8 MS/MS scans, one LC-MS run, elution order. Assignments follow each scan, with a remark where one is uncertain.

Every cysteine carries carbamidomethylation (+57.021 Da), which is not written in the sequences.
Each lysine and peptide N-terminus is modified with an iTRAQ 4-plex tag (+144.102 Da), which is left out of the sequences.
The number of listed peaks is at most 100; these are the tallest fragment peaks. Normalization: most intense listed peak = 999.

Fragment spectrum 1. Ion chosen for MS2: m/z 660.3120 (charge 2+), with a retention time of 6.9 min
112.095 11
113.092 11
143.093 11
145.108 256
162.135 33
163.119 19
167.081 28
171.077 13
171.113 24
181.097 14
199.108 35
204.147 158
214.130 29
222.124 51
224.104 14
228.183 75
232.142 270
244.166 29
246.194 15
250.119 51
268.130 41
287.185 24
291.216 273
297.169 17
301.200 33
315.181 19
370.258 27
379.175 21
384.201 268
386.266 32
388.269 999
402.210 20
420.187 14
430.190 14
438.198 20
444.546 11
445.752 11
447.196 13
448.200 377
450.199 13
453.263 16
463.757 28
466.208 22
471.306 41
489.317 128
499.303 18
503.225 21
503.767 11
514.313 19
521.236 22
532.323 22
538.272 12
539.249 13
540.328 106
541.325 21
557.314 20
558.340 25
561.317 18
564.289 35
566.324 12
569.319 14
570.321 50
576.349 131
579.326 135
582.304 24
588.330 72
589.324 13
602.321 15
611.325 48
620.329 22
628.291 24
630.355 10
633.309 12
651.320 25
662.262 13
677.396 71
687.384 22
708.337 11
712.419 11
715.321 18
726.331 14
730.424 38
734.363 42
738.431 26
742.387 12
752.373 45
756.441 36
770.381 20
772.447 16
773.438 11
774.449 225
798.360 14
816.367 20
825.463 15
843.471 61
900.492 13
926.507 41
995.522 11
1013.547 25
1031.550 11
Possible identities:
- SM(ox)S(ph)PTSTPK	high, 99%
Monoisotopic mass: 1318.6084 Da
Mass error: +0.8 ppm
Species: Homo sapiens
Fragment assignments:
intact tag 145.108
int. PT-CO 171.113
int. PT-H2O 181.097
int. PT 199.108
a1 204.147
b1 232.142
y1 291.216
b2-CH4SO 315.181
y2-H2O 370.258
b2 379.175
y2 388.269
b3-H3PO4 448.200
y3-H2O 471.306
y3 489.317
y4-H2O 558.340
y4 576.349
parent-H3PO4 2+ 611.325
y5 677.396
y6-H2O 756.441
y6 774.449
y7-H3PO4 843.471

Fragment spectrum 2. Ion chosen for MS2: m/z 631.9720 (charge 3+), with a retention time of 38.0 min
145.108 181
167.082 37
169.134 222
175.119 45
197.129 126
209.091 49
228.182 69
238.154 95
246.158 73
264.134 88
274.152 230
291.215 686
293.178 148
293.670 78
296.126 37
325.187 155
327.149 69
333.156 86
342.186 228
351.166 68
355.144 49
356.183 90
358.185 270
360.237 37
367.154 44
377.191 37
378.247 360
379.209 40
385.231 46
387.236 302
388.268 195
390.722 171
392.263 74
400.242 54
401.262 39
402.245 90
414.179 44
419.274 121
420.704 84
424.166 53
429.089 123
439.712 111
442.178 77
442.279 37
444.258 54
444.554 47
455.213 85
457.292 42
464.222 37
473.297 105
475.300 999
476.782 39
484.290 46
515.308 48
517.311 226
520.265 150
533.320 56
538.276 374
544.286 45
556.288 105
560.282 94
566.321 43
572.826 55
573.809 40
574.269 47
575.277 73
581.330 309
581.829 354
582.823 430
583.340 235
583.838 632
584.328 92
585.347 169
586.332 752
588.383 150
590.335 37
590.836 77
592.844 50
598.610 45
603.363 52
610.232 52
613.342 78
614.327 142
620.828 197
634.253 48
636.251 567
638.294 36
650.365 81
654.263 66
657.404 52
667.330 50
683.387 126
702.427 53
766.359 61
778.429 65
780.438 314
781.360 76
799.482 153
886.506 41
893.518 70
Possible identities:
- GSS(ph)PTPPCSPVQPSK	fairly high, 85%
- GS(ph)SPTPPCSPVQPSK	very low, 10%
The fragments leave the site open.
Monoisotopic mass: 1892.8947 Da
Mass error: -0.3 ppm
Species: Homo sapiens
Fragment assignments (first sequence):
intact tag 145.108
y3 2+ 238.154
y1 291.215
y4-H2O 2+ 293.178
y4-NH3 2+ 293.670
int. PVQ 325.187
int. PPC 355.144
b3-H3PO4 358.185
y2-H2O 360.237
y2 378.247
y6 2+ 400.242
int. PPCS 442.178
y3-H2O 457.292
y3 475.300
b5-H3PO4 556.288
y4-H2O 585.347
y4-NH3 586.332
y4 603.363
y10 2+ 620.828
b5-H2O 636.251
int. PPCSPV 638.294
b5 654.263
y5 702.427
y6 799.482
y7 886.506

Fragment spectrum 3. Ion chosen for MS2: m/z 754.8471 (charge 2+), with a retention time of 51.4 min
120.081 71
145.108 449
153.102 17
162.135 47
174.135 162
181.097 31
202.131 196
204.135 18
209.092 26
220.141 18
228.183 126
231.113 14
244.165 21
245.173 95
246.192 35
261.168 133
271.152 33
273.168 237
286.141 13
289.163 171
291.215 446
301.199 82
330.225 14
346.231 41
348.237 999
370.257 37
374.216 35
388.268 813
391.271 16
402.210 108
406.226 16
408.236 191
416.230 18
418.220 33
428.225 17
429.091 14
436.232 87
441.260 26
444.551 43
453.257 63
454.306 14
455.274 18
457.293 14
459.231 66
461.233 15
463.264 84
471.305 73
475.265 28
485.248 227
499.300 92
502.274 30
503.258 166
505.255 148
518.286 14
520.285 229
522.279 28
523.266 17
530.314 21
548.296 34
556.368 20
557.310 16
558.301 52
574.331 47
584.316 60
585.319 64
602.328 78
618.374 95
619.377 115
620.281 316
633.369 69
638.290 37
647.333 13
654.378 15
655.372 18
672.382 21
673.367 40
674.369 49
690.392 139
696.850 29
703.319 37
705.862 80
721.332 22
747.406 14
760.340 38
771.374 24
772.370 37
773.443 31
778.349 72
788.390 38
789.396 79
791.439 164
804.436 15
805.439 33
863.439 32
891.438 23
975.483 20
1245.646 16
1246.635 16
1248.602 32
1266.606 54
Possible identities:
- GSFS(ph)DTGLGDGK	fairly high, 85%
- GSFSDT(ph)GLGDGK	very low, 15%
The fragments leave the site open.
Monoisotopic mass: 1507.6799 Da
Mass error: -0.2 ppm
Species: Homo sapiens
Fragment assignments (first sequence):
immonium F 120.081
intact tag 145.108
a1 174.135
b1 202.131
a2 261.168
b2-H2O 271.152
int. LGD 286.141
b2 289.163
y1 291.215
y2-H2O 330.225
y2 348.237
a3 408.236
b3-H2O 418.220
b3 436.232
y3 463.264
y4-H2O 502.274
y4-NH3 503.258
b4-H3PO4 505.255
y4 520.285
b5-H3PO4 620.281
y5 633.369
y6-H2O 672.382
y6-NH3 673.367
y6 690.392
parent-H3PO4 2+ 705.862
b6-H3PO4 721.332
b7-H3PO4 778.349
y7 791.439
b8-H3PO4 891.438
y9-H3PO4 975.483

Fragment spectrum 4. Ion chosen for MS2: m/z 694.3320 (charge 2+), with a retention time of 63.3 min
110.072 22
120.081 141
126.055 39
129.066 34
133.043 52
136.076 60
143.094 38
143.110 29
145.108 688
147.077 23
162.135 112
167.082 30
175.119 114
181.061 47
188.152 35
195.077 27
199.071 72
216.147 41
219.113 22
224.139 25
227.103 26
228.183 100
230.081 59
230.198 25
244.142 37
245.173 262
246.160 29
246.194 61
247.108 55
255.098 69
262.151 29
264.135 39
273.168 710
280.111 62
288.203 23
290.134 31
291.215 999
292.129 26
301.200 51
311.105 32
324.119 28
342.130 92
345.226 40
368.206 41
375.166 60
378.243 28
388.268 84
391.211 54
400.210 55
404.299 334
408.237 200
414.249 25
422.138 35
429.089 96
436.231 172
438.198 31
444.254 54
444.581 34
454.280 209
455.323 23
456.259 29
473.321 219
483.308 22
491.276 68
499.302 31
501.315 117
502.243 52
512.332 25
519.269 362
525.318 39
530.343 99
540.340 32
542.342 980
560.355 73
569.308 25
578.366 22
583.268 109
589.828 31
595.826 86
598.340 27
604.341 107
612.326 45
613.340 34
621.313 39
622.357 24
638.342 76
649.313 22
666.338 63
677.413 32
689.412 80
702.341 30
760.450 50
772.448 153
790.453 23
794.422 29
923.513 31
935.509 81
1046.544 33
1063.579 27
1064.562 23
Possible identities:
- QYM(ox)FSS(ph)LK	medium, 75%
- QYM(ox)FS(ph)SLK	very low, 20%
The fragments leave the site open.
Species: Homo sapiens
Fragment assignments (first sequence):
immonium F 120.081
immonium Y 136.076
intact tag 145.108
a1 245.173
b1 273.168
y1 291.215
y2 404.299
a2 408.237
b2 436.231
y3-H3PO4 473.321
b3-CH4SO 519.269
y4-H3PO4 560.355
b3 583.268
b4-CH4SO 666.338

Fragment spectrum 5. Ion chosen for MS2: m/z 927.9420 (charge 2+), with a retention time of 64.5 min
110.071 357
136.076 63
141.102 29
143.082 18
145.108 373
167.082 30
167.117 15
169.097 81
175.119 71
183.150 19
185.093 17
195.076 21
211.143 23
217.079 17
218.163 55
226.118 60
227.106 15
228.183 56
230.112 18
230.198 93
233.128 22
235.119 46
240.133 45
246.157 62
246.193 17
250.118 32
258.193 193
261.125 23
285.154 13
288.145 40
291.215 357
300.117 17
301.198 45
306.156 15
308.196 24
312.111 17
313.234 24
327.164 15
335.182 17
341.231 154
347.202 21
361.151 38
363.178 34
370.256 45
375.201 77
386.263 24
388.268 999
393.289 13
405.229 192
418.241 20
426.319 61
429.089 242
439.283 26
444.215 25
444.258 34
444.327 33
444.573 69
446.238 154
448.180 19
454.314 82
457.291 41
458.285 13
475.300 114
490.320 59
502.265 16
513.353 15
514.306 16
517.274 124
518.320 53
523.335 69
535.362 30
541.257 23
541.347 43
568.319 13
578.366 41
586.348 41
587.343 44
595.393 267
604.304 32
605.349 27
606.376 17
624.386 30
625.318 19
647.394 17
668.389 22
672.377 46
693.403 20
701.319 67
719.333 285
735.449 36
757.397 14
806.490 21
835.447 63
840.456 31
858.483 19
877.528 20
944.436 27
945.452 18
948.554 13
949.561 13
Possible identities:
- LM(ox)LSTSEYS(ph)QSPK	medium, 75%
- LM(ox)LSTSEYSQS(ph)PK	very low, 20%
The fragments leave the site open.
Species: Homo sapiens
Fragment assignments (first sequence):
immonium Y 136.076
intact tag 145.108
a1 230.198
b1 258.193
y1 291.215
b2-CH4SO 341.231
y2-H2O 370.256
y2 388.268
b2 405.229
b3-CH4SO 454.314
y3-H2O 457.291
y3 475.300
a3 490.320
b4-CH4SO 541.347
b4 605.349
y5-H3PO4 672.377
y6-H3PO4 835.447

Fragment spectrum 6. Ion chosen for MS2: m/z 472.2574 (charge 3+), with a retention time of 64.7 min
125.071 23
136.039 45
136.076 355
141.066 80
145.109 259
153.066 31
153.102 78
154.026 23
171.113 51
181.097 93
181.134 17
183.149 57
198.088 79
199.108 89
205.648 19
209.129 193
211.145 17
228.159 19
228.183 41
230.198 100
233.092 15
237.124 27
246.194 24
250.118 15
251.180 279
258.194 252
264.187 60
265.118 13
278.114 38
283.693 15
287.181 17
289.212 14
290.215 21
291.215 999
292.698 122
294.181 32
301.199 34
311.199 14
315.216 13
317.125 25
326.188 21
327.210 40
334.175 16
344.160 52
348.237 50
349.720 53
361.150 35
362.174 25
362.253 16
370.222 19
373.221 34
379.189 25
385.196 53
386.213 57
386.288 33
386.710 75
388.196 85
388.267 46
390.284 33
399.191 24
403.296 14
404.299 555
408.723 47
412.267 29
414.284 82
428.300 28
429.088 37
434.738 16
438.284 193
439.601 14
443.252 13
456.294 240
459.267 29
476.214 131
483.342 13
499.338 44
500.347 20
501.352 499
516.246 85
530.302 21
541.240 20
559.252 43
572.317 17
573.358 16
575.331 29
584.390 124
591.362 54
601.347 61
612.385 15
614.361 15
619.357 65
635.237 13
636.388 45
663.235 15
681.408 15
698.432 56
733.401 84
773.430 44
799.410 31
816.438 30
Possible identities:
- IPTYNT(ph)PLK	high, 99%
Monoisotopic mass: 1413.7513 Da
Mass error: -0.6 ppm
Species: Homo sapiens
Fragment assignments:
immonium Y 136.076
intact tag 145.109
int. PT-CO 171.113
int. PT-H2O 181.097
int. PL-CO 183.149
int. PT 199.108
int. PL 211.145
a1 230.198
int. TY-CO 237.124
int. YN-CO 250.118
y3 2+ 251.180
b1 258.194
int. TY 265.118
int. YN 278.114
y1 291.215
y4-H3PO4 2+ 292.698
int. PTY-H2O 344.160
y5-H3PO4 2+ 349.720
int. PTY 362.174
y2-H2O 386.288
y2 404.299
a3 428.300
b3-H2O 438.284
parent-H3PO4 3+ 439.601
b3 456.294
int. PTYN 476.214
y3-H2O 483.342
y3 501.352
y8-H3PO4 2+ 530.302
y4-H3PO4 584.390
a4 591.362
b4-H2O 601.347
b4 619.357
y5-H3PO4 698.432
b5 733.401
b6-H3PO4 816.438

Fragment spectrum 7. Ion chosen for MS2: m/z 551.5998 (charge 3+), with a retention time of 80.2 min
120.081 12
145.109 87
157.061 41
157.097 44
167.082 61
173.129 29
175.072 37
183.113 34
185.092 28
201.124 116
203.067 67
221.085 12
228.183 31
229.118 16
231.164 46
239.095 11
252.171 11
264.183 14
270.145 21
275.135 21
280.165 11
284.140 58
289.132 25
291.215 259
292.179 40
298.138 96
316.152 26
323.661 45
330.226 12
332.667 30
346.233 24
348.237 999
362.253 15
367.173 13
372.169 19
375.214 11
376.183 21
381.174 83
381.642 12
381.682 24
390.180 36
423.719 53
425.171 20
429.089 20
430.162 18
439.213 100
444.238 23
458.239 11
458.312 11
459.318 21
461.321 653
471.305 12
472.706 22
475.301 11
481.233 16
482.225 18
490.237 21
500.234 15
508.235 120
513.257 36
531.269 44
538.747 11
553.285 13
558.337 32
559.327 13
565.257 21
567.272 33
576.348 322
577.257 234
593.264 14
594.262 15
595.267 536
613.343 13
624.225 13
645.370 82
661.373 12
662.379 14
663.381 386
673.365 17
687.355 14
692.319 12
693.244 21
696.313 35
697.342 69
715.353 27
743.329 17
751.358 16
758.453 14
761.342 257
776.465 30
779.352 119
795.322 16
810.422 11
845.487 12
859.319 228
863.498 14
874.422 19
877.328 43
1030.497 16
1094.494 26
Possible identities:
- FM(ox)S(ph)SPSLSDLGK	low, 60%
- FM(ox)SS(ph)PSLSDLGK	low, 40%
The fragments leave the site open.
Species: Homo sapiens
Fragment assignments (first sequence):
immonium F 120.081
intact tag 145.109
int. SP-CO 157.097
int. SP-H2O 167.082
int. SL-CO 173.129
int. SD-CO 175.072
int. SL-H2O 183.113
int. SP 185.092
int. SL 201.124
int. SD 203.067
int. DL 229.118
y3 2+ 231.164
a1 264.183
y4-NH3 2+ 280.165
y1 291.215
b1 292.179
int. LSD-H2O 298.138
int. LSD 316.152
y2-H2O 330.226
y2 348.237
b2-CH4SO 375.214
b2 439.213
y3 461.321
int. PSLSD 500.234
b3-H3PO4 508.235
y4-H2O 558.337
y4-NH3 559.327
y4 576.348
b4-H3PO4 595.267
y5-H2O 645.370
y5 663.381
b5-H3PO4 692.319
b4 693.244
y6-H2O 758.453
y6 776.465
b6-H3PO4 779.352
y7-H2O 845.487
b6-H2O 859.319
y7 863.498
b6 877.328
b9-H3PO4 1094.494

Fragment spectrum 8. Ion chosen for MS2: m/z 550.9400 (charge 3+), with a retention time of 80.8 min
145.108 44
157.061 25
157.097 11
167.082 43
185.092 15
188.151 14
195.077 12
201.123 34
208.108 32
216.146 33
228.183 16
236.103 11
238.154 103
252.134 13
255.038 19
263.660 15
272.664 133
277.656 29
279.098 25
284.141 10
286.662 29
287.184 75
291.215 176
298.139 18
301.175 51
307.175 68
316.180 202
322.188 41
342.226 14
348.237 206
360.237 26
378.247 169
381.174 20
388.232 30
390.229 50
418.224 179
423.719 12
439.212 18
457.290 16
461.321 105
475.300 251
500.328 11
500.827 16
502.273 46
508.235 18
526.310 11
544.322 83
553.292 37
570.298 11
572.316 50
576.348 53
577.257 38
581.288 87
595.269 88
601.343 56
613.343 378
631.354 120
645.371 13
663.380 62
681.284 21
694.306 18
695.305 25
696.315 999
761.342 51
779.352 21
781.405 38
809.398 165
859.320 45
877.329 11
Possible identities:
- AAMYDIISS(ph)PSK	high, 98%
Monoisotopic mass: 1649.7979 Da
Mass error: +0.1 ppm
Species: Homo sapiens
Fragment assignments:
intact tag 145.108
int. PS-CO 157.097
int. PS-H2O 167.082
int. PS 185.092
a1 188.151
int. IS 201.123
b1 216.146
y3 2+ 238.154
int. SS(ph) 255.038
y4-H3PO4 2+ 272.664
int. YD 279.098
b2 287.184
y1 291.215
y5-H3PO4 2+ 316.180
y2-H2O 360.237
y2 378.247
a3 390.229
b3 418.224
y3-H2O 457.290
y3 475.300
y4-H3PO4 544.322
a4 553.292
b4 581.288
y5-H3PO4 631.354
b5 696.315
a6 781.405
b6 809.398

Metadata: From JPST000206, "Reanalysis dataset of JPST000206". In terms of species, the sample is from Homo sapiens. Quantitative phosphoproteomics comparing a metastatic clone of the colorectal cancer cell line HCT116 with its non-metastatic parent clone. Proteins were proteolysed with trypsin. The instrument used was LTQ Orbitrap Velos.